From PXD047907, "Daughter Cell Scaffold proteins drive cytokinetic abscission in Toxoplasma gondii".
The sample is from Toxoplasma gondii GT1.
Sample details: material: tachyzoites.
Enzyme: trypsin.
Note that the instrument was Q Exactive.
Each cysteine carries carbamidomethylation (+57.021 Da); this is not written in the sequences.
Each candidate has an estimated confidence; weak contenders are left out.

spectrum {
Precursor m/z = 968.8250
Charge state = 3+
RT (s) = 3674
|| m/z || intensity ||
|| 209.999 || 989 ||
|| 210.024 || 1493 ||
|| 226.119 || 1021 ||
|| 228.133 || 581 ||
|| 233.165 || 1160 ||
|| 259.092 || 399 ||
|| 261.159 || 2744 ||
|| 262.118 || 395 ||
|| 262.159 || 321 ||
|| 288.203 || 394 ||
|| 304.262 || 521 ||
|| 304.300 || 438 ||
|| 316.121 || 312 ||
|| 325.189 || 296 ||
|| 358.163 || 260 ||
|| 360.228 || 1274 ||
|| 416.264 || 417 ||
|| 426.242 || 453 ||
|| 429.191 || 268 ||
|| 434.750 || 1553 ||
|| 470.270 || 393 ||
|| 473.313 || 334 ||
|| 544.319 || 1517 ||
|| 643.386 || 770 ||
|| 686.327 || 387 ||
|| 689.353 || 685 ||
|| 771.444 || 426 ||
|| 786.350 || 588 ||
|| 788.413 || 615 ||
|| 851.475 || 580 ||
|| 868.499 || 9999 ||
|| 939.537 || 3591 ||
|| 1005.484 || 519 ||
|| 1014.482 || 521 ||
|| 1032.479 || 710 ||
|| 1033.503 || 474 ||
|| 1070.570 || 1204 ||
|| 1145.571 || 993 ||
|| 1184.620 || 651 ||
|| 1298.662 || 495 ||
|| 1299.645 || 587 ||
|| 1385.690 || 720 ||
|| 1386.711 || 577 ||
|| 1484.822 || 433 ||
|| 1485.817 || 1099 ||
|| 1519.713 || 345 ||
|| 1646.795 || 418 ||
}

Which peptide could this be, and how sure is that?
{"LFVLDEADELINFSNNMAPQVQQIR": "firm"}

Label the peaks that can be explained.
{"int PQ": 226.119, "int IN": 228.133, "a2": 233.165, "b2": 261.159, "int NF": 262.118, "y2": 288.203, "int LDE": 358.163, "b3": 360.228, "y3": 416.264, "y7-NH3^2": 426.242, "y7^2": 434.750, "y8^2": 470.270, "b4": 473.313, "y4": 544.319, "y5": 643.386, "y6": 771.444, "b7": 788.413, "y7-NH3": 851.475, "y7": 868.499, "y8": 939.537, "b9-H2O": 1014.482, "b9": 1032.479, "y9": 1070.570, "b10": 1145.571, "y10": 1184.620, "y11": 1298.662, "y12": 1385.690, "y14": 1646.795}

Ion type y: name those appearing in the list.
y2, y3, y4, y5, y6, y7, y8, y9, y10, y11, y12 and y14.